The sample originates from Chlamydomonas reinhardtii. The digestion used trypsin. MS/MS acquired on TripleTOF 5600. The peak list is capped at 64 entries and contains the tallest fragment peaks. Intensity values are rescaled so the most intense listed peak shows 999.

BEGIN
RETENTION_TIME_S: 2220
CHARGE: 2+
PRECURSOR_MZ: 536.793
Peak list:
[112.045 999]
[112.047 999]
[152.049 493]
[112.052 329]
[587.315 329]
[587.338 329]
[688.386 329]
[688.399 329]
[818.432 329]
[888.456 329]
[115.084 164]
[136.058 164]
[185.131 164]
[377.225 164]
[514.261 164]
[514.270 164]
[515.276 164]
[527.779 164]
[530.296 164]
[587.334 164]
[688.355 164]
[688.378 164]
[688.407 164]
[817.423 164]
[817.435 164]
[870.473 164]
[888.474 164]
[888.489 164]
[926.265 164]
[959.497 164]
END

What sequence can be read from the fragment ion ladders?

From precursor m/z 536.793 and charge 2+, the neutral mass comes to 1071.571 Da.

y ions, from the C-terminus, starting at water plus a proton (19.018):
y(n) 530.296: +511.278 = a gap, left open
y(n) 587.334: +57.038 = G
y(n) 688.378: +101.044 = T
y(n) 817.423: +129.045 = E
y(n) 888.456: +71.033 = A
y(n) 959.497: +71.041 = A
Step from the final y ion to the whole peptide (MH+): 113.08 = L/I

Sequence with mass gaps: LAAETG<511.278>. Read L as L or I.

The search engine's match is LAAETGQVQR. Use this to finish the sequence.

511.278 = QVQR (calculated 511.287)
Peptide mass: 1071.567 Da (calculated).

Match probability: 99%
Assigned peaks:
888.456: y8
185.131: b2
527.779: prec-H2O++
530.296: y4
587.334: y5
688.378: y6
817.423: y7
959.497: y9